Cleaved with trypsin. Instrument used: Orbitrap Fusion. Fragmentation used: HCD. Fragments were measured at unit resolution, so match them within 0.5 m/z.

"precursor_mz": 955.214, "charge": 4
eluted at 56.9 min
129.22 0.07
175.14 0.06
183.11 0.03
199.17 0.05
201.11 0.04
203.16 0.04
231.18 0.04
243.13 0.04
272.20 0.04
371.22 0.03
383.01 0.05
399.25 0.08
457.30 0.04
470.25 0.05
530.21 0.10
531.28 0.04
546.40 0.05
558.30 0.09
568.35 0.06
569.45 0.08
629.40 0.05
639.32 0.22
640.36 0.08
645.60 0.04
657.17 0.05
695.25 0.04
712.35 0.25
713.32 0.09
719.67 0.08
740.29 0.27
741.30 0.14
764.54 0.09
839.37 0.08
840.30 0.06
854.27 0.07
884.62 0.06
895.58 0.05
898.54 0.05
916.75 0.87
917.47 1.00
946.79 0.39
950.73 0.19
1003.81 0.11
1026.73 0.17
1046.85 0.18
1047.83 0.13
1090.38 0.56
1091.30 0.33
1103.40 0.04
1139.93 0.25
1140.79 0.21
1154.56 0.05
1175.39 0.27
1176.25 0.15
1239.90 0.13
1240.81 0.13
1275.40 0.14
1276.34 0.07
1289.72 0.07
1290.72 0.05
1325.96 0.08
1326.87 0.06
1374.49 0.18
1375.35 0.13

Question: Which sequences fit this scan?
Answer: (-17.03)-QAPCGQACVTEPTAEAVSSIGENSSKPTPVMPIHNKR
How sure: 0.99

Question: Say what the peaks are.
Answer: 175.14 (y1); 183.11 (b2); 399.25 (y3-18); 546.40 (y9(2+)); 568.35 (b6); 639.32 (b7); 640.36 (b7+i); 645.60 (y11(2+)); 764.54 (y6); 895.58 (y7); 898.54 (b19-18(2+)); 916.75 (y26(3+)); 946.79 (y17(2+)); 950.73 (prec-18(4+)); 1046.85 (y19(2+)); 1090.38 (y20(2+)); 1139.93 (y21(2+)); 1175.39 (y22(2+)); 1239.90 (y23(2+)); 1275.40 (y24(2+)); 1289.72 (y11); 1290.72 (y11+i); 1325.96 (y25(2+)); 1374.49 (y26(2+))